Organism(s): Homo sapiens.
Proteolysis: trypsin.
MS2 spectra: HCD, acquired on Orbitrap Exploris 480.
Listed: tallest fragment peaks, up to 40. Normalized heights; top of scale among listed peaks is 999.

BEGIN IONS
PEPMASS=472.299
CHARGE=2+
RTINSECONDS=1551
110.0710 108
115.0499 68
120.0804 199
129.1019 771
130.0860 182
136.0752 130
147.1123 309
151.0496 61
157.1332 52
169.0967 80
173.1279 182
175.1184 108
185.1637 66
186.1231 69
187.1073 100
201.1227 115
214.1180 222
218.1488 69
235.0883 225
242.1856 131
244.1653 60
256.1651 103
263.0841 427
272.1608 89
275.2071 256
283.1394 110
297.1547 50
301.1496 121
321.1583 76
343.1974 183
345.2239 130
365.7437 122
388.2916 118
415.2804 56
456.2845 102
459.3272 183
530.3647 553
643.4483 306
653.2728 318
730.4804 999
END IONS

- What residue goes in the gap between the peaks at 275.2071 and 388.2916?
  The gap amounts to 113.0845; the matching residue is leucine or isoleucine (L/I) at residue mass 113.0841.

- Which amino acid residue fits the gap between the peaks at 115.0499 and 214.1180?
  Here the gap is 99.0681, a match for valine (V) with its residue mass of 99.0684.

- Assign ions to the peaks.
  y7+ (730.48) | y1-H2O+ (129.10) | y5+ (530.36) | y1+ (147.11) | y6+ (643.45) | y2+ (275.21) | b3+ (214.12) | y4+ (459.33) | int(SLAA) (343.20) | int(SL-CO) (173.13) | y1-NH3+ (130.09) | int(LK) (242.19) | y7++ (365.74) | b4+ (301.15) | y3+ (388.29) | int(SL) (201.12) | b4-H2O+ (283.14) | int(LAA) (256.17) | int(VS) (187.11) | int(SLA) (272.16) | int(VS-H2O) (169.10) | a3+ (186.12) | b2+ (115.05) | y8++ (415.28)

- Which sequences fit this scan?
  GGVSLAALKK, confident, 99%

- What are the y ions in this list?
  y1, y2, y3, y4, y5, y6, y7 and y8.

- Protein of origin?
  Histone H1.1 (H1-1, Q02539), residues 58 to 67.